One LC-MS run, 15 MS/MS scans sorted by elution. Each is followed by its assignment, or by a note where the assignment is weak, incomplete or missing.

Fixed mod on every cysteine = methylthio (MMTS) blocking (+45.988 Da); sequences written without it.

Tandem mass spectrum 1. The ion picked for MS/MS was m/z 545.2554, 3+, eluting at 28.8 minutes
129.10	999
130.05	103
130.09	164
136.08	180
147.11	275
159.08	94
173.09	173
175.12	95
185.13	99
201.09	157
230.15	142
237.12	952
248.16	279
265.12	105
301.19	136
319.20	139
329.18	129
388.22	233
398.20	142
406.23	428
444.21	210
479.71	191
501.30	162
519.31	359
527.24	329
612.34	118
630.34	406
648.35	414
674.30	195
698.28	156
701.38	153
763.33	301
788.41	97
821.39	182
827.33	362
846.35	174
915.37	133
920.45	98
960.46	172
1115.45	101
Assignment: KAEDTEGDSAE[Dehydrated]LSATK [0.75]; alternatively KAEDTEGDS[Dehydrated]AELSATK [0.05]
The fragments leave the site open.
Observed mass: 1632.744 Da
Peak identities (best match):
129.10	999	y1-18
130.05	103	?
130.09	164	y1-17
136.08	180	?
147.11	275	y1
159.08	94	internal SA
173.09	173	internal AT
175.12	95	?
185.13	99	?
201.09	157	internal AE
230.15	142	y2-18
237.12	952	?
248.16	279	y2
265.12	105	?
301.19	136	a3
319.20	139	y3
329.18	129	b3
388.22	233	y4-18
398.20	142	?
406.23	428	y4
444.21	210	b4
479.71	191	?
501.30	162	y5-18
519.31	359	y5
527.24	329	b5-18
612.34	118	y6-18
630.34	406	y6
648.35	414	?
674.30	195	b6
698.28	156	?
701.38	153	y7
763.33	301	?
788.41	97	y8
821.39	182	?
827.33	362	?
846.35	174	b8
915.37	133	b9-18
920.45	98	?
960.46	172	y10
1115.45	101	b11

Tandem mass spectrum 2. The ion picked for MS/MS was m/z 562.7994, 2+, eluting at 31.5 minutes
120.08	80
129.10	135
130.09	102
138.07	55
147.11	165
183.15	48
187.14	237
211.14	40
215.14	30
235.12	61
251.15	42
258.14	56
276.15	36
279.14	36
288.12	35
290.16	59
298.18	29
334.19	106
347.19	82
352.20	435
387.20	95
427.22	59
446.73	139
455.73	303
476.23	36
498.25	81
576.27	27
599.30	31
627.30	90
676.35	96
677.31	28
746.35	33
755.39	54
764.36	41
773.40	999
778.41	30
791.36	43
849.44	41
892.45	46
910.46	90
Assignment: TLHPLSEAEK [0.99]
Molecular formula: C49H81N13O17 | Monoisotopic mass: 1123.5873 Da | Matched intensity: 90% | Taxon: Marchantia polymorpha | Observed mass: 1123.584 Da
Peak identities:
120.08	80	?
129.10	135	y1-18
130.09	102	y1-17
138.07	55	?
147.11	165	y1
183.15	48	internal PL-28
187.14	237	a2
211.14	40	internal PL
215.14	30	b2
235.12	61	internal HP
251.15	42	internal LH
258.14	56	y2-18
276.15	36	y2
279.14	36	?
288.12	35	internal SEA
290.16	59	?
298.18	29	internal PLS
334.19	106	b3-18
347.19	82	y3
352.20	435	b3
387.20	95	y7^2
427.22	59	internal PLSE
446.73	139	y8-18^2
455.73	303	y8^2
476.23	36	y4
498.25	81	internal PLSEA
576.27	27	?
599.30	31	?
627.30	90	internal PLSEAE
676.35	96	y6
677.31	28	?
746.35	33	?
755.39	54	y7-18
764.36	41	?
773.40	999	y7
778.41	30	b7
791.36	43	?
849.44	41	b8
892.45	46	y8-18
910.46	90	y8

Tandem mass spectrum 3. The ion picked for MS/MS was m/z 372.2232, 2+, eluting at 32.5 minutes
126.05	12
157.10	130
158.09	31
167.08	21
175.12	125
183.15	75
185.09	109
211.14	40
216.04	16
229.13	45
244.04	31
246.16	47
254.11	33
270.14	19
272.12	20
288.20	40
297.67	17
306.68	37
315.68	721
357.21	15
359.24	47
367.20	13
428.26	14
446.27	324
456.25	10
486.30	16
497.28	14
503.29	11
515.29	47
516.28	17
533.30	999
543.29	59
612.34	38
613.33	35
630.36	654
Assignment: IPSSIAR [0.99]
Molecular formula: C32H58N10O10 | Monoisotopic mass: 742.4337 Da | Matched intensity: 93% | Observed mass: 742.432 Da
Peak identities:
126.05	12	?
157.10	130	internal PS-28
158.09	31	y1-17
167.08	21	internal PS-18
175.12	125	y1
183.15	75	a2
185.09	109	internal PS
211.14	40	b2
216.04	16	?
229.13	45	y2-17
244.04	31	?
246.16	47	y2
254.11	33	internal PSS-18
270.14	19	?
272.12	20	internal PSS
288.20	40	?
297.67	17	?
306.68	37	y6-18^2
315.68	721	y6^2
357.21	15	?
359.24	47	y3
367.20	13	b4-18
428.26	14	y4-18
446.27	324	y4
456.25	10	?
486.30	16	?
497.28	14	?
503.29	11	?
515.29	47	y5-18
516.28	17	y5-17
533.30	999	y5
543.29	59	?
612.34	38	y6-18
613.33	35	y6-17
630.36	654	y6

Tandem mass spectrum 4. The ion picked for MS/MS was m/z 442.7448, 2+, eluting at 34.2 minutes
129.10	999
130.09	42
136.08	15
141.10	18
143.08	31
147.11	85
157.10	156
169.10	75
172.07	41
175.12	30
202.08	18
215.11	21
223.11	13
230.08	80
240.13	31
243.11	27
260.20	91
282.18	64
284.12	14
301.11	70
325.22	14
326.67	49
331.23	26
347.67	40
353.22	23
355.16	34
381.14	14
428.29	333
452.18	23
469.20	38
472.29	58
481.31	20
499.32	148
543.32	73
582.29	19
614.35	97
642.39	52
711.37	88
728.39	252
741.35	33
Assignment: GVNDAPALK [0.99]
Molecular formula: C38H65N11O13 | Monoisotopic mass: 883.4763 Da | Matched intensity: 82% | Observed mass: 883.475 Da
Peak identities:
129.10	999	a2
130.09	42	y1-17
136.08	15	?
141.10	18	internal AP-28
143.08	31	?
147.11	85	y1
157.10	156	b2
169.10	75	internal AP
172.07	41	?
175.12	30	?
202.08	18	internal ND-28
215.11	21	?
223.11	13	?
230.08	80	internal ND
240.13	31	internal APA
243.11	27	?
260.20	91	y2
282.18	64	internal PAL
284.12	14	internal DAP
301.11	70	internal NDA
325.22	14	?
326.67	49	?
331.23	26	y3
347.67	40	?
353.22	23	internal APAL
355.16	34	internal DAPA
381.14	14	?
428.29	333	y4
452.18	23	?
469.20	38	?
472.29	58	?
481.31	20	?
499.32	148	y5
543.32	73	?
582.29	19	?
614.35	97	y6
642.39	52	?
711.37	88	y7-17
728.39	252	y7
741.35	33	?

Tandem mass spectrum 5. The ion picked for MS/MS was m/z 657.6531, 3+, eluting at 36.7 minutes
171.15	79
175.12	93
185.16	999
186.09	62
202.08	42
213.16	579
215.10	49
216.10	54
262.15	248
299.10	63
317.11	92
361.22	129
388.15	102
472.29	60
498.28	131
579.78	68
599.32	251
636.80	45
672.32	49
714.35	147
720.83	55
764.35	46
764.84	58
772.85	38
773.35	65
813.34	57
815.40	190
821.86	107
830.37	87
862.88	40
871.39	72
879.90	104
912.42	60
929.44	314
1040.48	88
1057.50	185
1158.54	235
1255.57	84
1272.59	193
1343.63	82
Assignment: IVVNSN[Deamidated]ANTQNTDTHVSR [0.50]; alternatively IVVN[Deamidated]SNANTQNTDTHVSR [0.45]
The fragments leave the site open.
Observed mass: 1969.937 Da
Peak identities (best match):
171.15	79	?
175.12	93	y1
185.16	999	a2
186.09	62	internal AN
202.08	42	internal NS
213.16	579	b2
215.10	49	?
216.10	54	internal NT
262.15	248	y2
299.10	63	internal NSN[Deamidated]-18
317.11	92	internal NSN[Deamidated]
361.22	129	y3
388.15	102	internal NSN[Deamidated]A
472.29	60	?
498.28	131	y4
579.78	68	y10^2
599.32	251	y5
636.80	45	y11^2
672.32	49	y12^2
714.35	147	y6
720.83	55	y13-18^2
764.35	46	y14-18^2
764.84	58	y14-18^2 M+1
772.85	38	?
773.35	65	y14^2
813.34	57	?
815.40	190	y7
821.86	107	y15-17^2
830.37	87	y15^2
862.88	40	?
871.39	72	y16-17^2
879.90	104	y16^2
912.42	60	y8-17
929.44	314	y8
1040.48	88	y9-17
1057.50	185	y9
1158.54	235	y10
1255.57	84	y11-17
1272.59	193	y11
1343.63	82	y12

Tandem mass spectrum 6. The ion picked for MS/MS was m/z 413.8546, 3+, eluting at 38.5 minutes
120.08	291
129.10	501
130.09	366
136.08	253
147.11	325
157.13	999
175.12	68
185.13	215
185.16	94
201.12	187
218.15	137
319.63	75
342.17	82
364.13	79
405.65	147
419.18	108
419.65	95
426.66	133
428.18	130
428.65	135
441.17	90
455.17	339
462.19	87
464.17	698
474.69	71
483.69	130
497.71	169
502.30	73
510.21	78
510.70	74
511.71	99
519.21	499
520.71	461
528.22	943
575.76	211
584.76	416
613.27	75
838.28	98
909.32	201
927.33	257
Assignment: ALAENEGEGIAK with a calcium ion in place of two protons (+37.947 Da); the site is not settled [0.40]
Observed mass: 1238.542 Da
Peak identities:
120.08	291	?
129.10	501	y1-18
130.09	366	y1-17
136.08	253	?
147.11	325	y1
157.13	999	a2
175.12	68	?
185.13	215	b2
185.16	94	?
201.12	187	y2-17
218.15	137	y2
319.63	75	?
342.17	82	?
364.13	79	?
405.65	147	?
419.18	108	?
419.65	95	?
426.66	133	?
428.18	130	?
428.65	135	?
441.17	90	?
455.17	339	?
462.19	87	?
464.17	698	?
474.69	71	?
483.69	130	y9-18^2
497.71	169	?
502.30	73	?
510.21	78	?
510.70	74	?
511.71	99	?
519.21	499	y10-18^2
520.71	461	?
528.22	943	y10^2
575.76	211	y11-18^2
584.76	416	y11^2
613.27	75	?
838.28	98	?
909.32	201	b9
927.33	257	?

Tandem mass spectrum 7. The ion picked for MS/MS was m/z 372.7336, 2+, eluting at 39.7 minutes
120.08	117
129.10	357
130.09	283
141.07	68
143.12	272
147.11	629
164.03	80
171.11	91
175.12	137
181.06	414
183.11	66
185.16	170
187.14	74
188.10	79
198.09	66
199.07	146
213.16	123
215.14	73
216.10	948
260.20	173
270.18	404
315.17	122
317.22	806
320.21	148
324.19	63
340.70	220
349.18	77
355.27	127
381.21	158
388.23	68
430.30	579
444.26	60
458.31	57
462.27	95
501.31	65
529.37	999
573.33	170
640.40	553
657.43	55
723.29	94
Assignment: SQVIGLK [0.99]
Molecular formula: C33H61N9O10 | Monoisotopic mass: 743.4541 Da | Matched intensity: 74% | Taxon: Marchantia polymorpha | Observed mass: 743.453 Da
Peak identities:
120.08	117	?
129.10	357	y1-18
130.09	283	y1-17
141.07	68	?
143.12	272	internal IG-28
147.11	629	y1
164.03	80	?
171.11	91	internal IG
175.12	137	?
181.06	414	?
183.11	66	?
185.16	170	internal VI-28
187.14	74	?
188.10	79	a2
198.09	66	b2-18
199.07	146	b2-17
213.16	123	internal VI
215.14	73	?
216.10	948	b2
260.20	173	y2
270.18	404	internal VIG
315.17	122	b3
317.22	806	y3
320.21	148	?
324.19	63	?
340.70	220	?
349.18	77	?
355.27	127	?
381.21	158	?
388.23	68	?
430.30	579	y4
444.26	60	?
458.31	57	?
462.27	95	?
501.31	65	?
529.37	999	y5
573.33	170	?
640.40	553	y6-17
657.43	55	y6
723.29	94	?

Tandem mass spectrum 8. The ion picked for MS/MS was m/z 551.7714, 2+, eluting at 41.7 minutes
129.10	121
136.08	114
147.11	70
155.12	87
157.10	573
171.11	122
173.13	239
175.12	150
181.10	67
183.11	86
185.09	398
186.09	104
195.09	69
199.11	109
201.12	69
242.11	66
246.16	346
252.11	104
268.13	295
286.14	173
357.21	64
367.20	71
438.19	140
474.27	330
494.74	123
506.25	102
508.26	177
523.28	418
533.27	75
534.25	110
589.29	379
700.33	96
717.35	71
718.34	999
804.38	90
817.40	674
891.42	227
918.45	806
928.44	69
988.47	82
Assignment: SPTVQ[Deamidated]DVEAR [0.99]
Molecular formula: C45H75N13O19 | Monoisotopic mass: 1101.5302 Da | Matched intensity: 73% | Observed mass: 1101.528 Da
Peak identities:
129.10	121	?
136.08	114	?
147.11	70	?
155.12	87	?
157.10	573	a2
171.11	122	internal PT-28
173.13	239	internal TV-28
175.12	150	y1
181.10	67	internal PT-18
183.11	86	internal TV-18
185.09	398	b2
186.09	104	?
195.09	69	?
199.11	109	internal PT
201.12	69	internal TV
242.11	66	?
246.16	346	y2
252.11	104	?
268.13	295	b3-18
286.14	173	b3
357.21	64	?
367.20	71	b4-18
438.19	140	?
474.27	330	y4
494.74	123	?
506.25	102	?
508.26	177	y9^2
523.28	418	?
533.27	75	?
534.25	110	?
589.29	379	y5
700.33	96	y6-18
717.35	71	?
718.34	999	y6
804.38	90	?
817.40	674	y7
891.42	227	?
918.45	806	y8
928.44	69	?
988.47	82	?

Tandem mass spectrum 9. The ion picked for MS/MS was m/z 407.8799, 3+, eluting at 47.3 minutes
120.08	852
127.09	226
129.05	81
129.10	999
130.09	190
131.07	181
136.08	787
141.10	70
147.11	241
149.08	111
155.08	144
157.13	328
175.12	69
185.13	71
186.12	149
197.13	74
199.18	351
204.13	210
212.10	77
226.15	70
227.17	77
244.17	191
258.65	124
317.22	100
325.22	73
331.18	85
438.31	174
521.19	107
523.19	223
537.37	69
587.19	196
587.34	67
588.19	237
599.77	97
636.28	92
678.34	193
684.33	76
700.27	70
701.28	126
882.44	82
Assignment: GKGPGFYS[Dehydrated]EIGK [0.55]; alternatively GKGPGFYSE[Dehydrated]IGK [0.35]
The fragments leave the site open.
Observed mass: 1220.618 Da
Peak identities (best match):
120.08	852	imm. F
127.09	226	?
129.05	81	?
129.10	999	y1-18
130.09	190	y1-17
131.07	181	?
136.08	787	imm. Y
141.10	70	?
147.11	241	y1
149.08	111	?
155.08	144	?
157.13	328	?
175.12	69	?
185.13	71	?
186.12	149	b2
197.13	74	?
199.18	351	?
204.13	210	y2
212.10	77	internal GPG
226.15	70	?
227.17	77	?
244.17	191	?
258.65	124	?
317.22	100	y3
325.22	73	?
331.18	85	?
438.31	174	?
521.19	107	?
523.19	223	?
537.37	69	?
587.19	196	?
587.34	67	?
588.19	237	?
599.77	97	?
636.28	92	?
678.34	193	y6
684.33	76	?
700.27	70	?
701.28	126	?
882.44	82	y8

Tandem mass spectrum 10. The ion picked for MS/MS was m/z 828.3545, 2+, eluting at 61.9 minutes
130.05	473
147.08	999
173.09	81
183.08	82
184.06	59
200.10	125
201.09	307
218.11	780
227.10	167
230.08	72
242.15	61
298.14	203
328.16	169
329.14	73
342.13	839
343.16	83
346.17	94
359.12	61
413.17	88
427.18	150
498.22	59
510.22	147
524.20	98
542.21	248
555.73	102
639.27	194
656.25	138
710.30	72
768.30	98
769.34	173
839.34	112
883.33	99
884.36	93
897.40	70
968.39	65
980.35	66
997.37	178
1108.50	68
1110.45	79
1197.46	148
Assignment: EAPEDPAEEDNLQAQ [0.99]
Molecular formula: C67H102N18O31 | Monoisotopic mass: 1654.6958 Da | Matched intensity: 84% | Observed mass: 1654.694 Da
Peak identities:
130.05	473	y1-17
147.08	999	y1
173.09	81	a2
183.08	82	b2-18
184.06	59	?
200.10	125	y2-18
201.09	307	b2
218.11	780	y2
227.10	167	internal PE
230.08	72	internal DN
242.15	61	internal LQ
298.14	203	b3
328.16	169	y3-18
329.14	73	y3-17
342.13	839	internal PED
343.16	83	internal DNL
346.17	94	y3
359.12	61	internal EDN
413.17	88	internal APED
427.18	150	b4
498.22	59	?
510.22	147	internal PEDPA
524.20	98	b5-18
542.21	248	b5
555.73	102	?
639.27	194	b6
656.25	138	internal PAEEDN
710.30	72	b7
768.30	98	?
769.34	173	?
839.34	112	b8
883.33	99	?
884.36	93	?
897.40	70	?
968.39	65	b9
980.35	66	?
997.37	178	?
1108.50	68	?
1110.45	79	?
1197.46	148	b11

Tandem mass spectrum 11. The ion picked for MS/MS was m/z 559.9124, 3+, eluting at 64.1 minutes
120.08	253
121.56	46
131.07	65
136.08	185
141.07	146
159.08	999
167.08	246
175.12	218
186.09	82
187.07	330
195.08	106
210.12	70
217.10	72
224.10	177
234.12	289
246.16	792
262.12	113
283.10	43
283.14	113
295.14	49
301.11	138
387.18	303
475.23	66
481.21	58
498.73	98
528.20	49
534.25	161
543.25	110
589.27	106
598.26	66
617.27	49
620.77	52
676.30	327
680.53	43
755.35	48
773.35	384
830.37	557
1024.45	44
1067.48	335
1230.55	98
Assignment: DANFYAS[Dehydrated]PGPSNNDAR [0.85]
Molecular formula: C71H100N22O26 | Monoisotopic mass: 1676.7179 Da | Matched intensity: 88% | Taxon: Marchantia polymorpha | Observed mass: 1676.715 Da
Peak identities:
120.08	253	imm. F
121.56	46	?
131.07	65	?
136.08	185	imm. Y
141.07	146	internal AS[Dehydrated]
159.08	999	a2
167.08	246	internal S[Dehydrated]P
175.12	218	y1
186.09	82	internal AN
187.07	330	b2
195.08	106	?
210.12	70	?
217.10	72	?
224.10	177	internal S[Dehydrated]PG
234.12	289	internal NF-28
246.16	792	y2
262.12	113	internal NF
283.10	43	b3-18
283.14	113	?
295.14	49	y5^2
301.11	138	b3
387.18	303	y7^2
475.23	66	y4
481.21	58	?
498.73	98	y10^2
528.20	49	internal PSNND
534.25	161	y11^2
543.25	110	?
589.27	106	y5
598.26	66	?
617.27	49	?
620.77	52	?
676.30	327	y6
680.53	43	?
755.35	48	y7-18
773.35	384	y7
830.37	557	y8
1024.45	44	?
1067.48	335	y11
1230.55	98	y12

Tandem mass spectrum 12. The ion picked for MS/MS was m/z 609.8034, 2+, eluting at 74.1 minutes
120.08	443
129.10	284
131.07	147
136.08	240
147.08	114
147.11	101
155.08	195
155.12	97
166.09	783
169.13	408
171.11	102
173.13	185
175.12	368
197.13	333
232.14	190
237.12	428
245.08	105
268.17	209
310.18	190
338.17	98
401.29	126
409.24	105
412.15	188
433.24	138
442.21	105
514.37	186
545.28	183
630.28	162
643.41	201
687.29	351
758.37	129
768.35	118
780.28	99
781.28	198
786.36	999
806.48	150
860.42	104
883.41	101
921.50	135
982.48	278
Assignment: KDEGAGEVPVAF [0.90]
Molecular formula: C54H83N13O19 | Monoisotopic mass: 1217.5928 Da | Matched intensity: 55% | Taxon: Marchantia polymorpha | Observed mass: 1217.592 Da
Peak identities:
120.08	443	imm. F
129.10	284	?
131.07	147	?
136.08	240	?
147.08	114	?
147.11	101	?
155.08	195	?
155.12	97	?
166.09	783	y1
169.13	408	internal VP-28
171.11	102	internal VA
173.13	185	?
175.12	368	?
197.13	333	internal VP
232.14	190	?
237.12	428	y2
245.08	105	internal DE
268.17	209	internal PVA
310.18	190	?
338.17	98	?
401.29	126	?
409.24	105	?
412.15	188	?
433.24	138	y4
442.21	105	b9^2
514.37	186	?
545.28	183	?
630.28	162	?
643.41	201	?
687.29	351	b7
758.37	129	a8
768.35	118	b8-18
780.28	99	?
781.28	198	?
786.36	999	b8
806.48	150	?
860.42	104	?
883.41	101	b9
921.50	135	?
982.48	278	b10

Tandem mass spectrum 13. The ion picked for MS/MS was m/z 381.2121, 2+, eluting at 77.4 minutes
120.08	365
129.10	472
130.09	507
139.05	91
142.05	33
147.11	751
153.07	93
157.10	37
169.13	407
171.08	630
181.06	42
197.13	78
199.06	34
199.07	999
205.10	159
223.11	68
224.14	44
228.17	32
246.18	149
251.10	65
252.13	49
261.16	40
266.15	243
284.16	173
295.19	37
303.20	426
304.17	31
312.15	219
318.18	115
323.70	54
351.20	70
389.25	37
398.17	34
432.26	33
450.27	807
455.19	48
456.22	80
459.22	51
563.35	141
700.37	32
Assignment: [Delta:H(2)C(2)]-DGLFGVK [0.85]
Monoisotopic mass: 760.4119 Da | Matched intensity: 80% | Observed mass: 760.410 Da
Peak identities:
120.08	365	imm. F
129.10	472	y1-18
130.09	507	y1-17
139.05	91	?
142.05	33	b1
147.11	751	y1
153.07	93	?
157.10	37	internal GV
169.13	407	?
171.08	630	a2
181.06	42	b2-18
197.13	78	?
199.06	34	?
199.07	999	b2
205.10	159	internal FG
223.11	68	?
224.14	44	?
228.17	32	y2-18
246.18	149	y2
251.10	65	?
252.13	49	?
261.16	40	internal LF
266.15	243	?
284.16	173	a3
295.19	37	?
303.20	426	y3
304.17	31	internal FGV
312.15	219	b3
318.18	115	internal GLF
323.70	54	?
351.20	70	?
389.25	37	?
398.17	34	?
432.26	33	y4-18
450.27	807	y4
455.19	48	?
456.22	80	?
459.22	51	b4
563.35	141	y5
700.37	32	?

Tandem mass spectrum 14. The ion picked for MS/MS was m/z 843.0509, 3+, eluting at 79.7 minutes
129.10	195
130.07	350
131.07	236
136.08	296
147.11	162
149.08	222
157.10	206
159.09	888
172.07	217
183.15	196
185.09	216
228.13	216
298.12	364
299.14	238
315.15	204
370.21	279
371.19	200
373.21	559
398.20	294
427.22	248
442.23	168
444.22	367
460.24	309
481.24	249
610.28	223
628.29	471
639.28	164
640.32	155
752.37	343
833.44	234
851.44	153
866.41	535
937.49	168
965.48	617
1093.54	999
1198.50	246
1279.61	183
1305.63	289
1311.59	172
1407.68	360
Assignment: PSSGGGNTPAINYLSDEHEYSFGK [0.60]
Observed mass: 2526.131 Da
Peak identities:
129.10	195	y1-18
130.07	350	?
131.07	236	?
136.08	296	imm. Y
147.11	162	y1
149.08	222	?
157.10	206	a2
159.09	888	?
172.07	217	?
183.15	196	?
185.09	216	b2
228.13	216	?
298.12	364	?
299.14	238	?
315.15	204	?
370.21	279	?
371.19	200	?
373.21	559	?
398.20	294	?
427.22	248	?
442.23	168	?
444.22	367	?
460.24	309	?
481.24	249	?
610.28	223	?
628.29	471	?
639.28	164	?
640.32	155	?
752.37	343	?
833.44	234	?
851.44	153	?
866.41	535	?
937.49	168	?
965.48	617	?
1093.54	999	?
1198.50	246	y10
1279.61	183	?
1305.63	289	?
1311.59	172	y11
1407.68	360	?

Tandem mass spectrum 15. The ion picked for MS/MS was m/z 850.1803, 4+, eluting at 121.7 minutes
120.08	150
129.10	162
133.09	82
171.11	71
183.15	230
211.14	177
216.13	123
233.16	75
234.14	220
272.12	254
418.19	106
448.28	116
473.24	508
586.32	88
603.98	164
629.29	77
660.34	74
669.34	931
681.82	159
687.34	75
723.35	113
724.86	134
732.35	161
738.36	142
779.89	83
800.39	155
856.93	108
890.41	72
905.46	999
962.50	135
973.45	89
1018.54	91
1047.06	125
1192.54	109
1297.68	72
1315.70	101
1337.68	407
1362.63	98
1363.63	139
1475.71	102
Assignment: SKDSPGGPW[Trp->Kynurenin]EFLGLLPLFDPPRHDSAETISK [0.35]
Observed mass: 3396.692 Da
Peak identities:
120.08	150	imm. F
129.10	162	y1-18
133.09	82	?
171.11	71	internal LG
183.15	230	internal LP-28
211.14	177	internal LP
216.13	123	b2
233.16	75	?
234.14	220	y2
272.12	254	?
418.19	106	b4
448.28	116	y4
473.24	508	internal PLFD
586.32	88	?
603.98	164	y16^3
629.29	77	b7
660.34	74	y12-18^2
669.34	931	y12^2
681.82	159	b13^2
687.34	75	?
723.35	113	?
724.86	134	?
732.35	161	?
738.36	142	b14^2
779.89	83	?
800.39	155	y14^2
856.93	108	y15^2
890.41	72	?
905.46	999	y16^2
962.50	135	?
973.45	89	?
1018.54	91	y18^2
1047.06	125	y19^2
1192.54	109	b11
1297.68	72	?
1315.70	101	?
1337.68	407	y12
1362.63	98	b13
1363.63	139	b13 M+1
1475.71	102	b14

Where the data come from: The sample was obtained from Marchantia polymorpha. Proteolytic enzyme: trypsin. Peptides were fragmented with HCD and the spectra were recorded on Orbitrap Exploris 480.